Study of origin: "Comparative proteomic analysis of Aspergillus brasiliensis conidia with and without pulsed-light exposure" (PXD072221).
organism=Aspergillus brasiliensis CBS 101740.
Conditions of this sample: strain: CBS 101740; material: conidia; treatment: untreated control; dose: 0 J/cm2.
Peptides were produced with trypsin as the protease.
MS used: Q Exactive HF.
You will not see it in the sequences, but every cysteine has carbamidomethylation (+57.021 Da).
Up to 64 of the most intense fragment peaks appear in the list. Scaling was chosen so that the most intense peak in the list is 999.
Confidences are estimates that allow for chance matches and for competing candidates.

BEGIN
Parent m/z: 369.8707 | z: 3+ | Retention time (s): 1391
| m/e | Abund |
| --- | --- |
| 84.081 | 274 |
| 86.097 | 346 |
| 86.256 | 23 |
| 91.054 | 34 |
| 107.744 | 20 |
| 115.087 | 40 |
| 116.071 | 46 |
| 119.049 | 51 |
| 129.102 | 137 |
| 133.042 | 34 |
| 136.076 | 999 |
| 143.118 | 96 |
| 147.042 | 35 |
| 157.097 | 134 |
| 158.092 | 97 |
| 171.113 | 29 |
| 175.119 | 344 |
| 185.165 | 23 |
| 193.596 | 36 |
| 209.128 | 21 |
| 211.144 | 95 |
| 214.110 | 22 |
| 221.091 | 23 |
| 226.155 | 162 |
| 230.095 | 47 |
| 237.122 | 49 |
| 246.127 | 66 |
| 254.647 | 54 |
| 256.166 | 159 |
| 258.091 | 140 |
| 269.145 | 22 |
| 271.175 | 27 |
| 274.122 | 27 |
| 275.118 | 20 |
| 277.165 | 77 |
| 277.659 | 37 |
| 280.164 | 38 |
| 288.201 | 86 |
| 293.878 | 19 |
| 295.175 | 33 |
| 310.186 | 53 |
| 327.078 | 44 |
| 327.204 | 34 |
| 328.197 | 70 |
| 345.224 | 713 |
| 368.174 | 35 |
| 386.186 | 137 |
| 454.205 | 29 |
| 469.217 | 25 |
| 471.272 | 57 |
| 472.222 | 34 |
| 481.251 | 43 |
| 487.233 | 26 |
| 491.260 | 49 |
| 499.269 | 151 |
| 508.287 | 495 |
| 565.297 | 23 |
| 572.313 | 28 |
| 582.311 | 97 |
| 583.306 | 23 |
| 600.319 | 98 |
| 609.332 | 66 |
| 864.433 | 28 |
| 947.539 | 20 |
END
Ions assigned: 84.081 (K-NH3 immonium), 86.097 (L/I immonium), 133.042 (C(cam) immonium), 136.076 (Y immonium), 143.118 (internal-GL-CO), 158.092 (y1-NH3), 171.113 (internal-GL), 175.119 (y1), 193.596 (b3++), 209.128 (b2-NH3), 221.091 (internal-YG), 226.155 (b2), 230.095 (internal-PC-CO), 246.127 (internal-CL-CO), 254.647 (y4++), 258.091 (internal-PC), 271.175 (y2-NH3), 274.122 (internal-CL), 288.201 (y2), 328.197 (y3-NH3), 345.224 (y3), 368.174 (b3-H2O), 386.186 (b3), 471.272 (a4), 472.222 (internal-PCLT), 491.260 (y4-NH3), 499.269 (b4), 508.287 (y4), 582.311 (b5-H2O), 600.319 (b5), 609.332 (y5), 864.433 (y7-H2O)
Top candidate: KPCLTYGLR (secure)
Formula: C49H82N14O13S | Theoretical neutral mass: 1106.5907 Da | Mass error: -0.3 ppm | Matched intensity: 77% | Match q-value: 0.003 | Organism: Aspergillus brasiliensis | Measured neutral mass: 1106.590 Da | Specificity: one end was not made by the enzyme | Order not fixed by the main ion series: K1-P2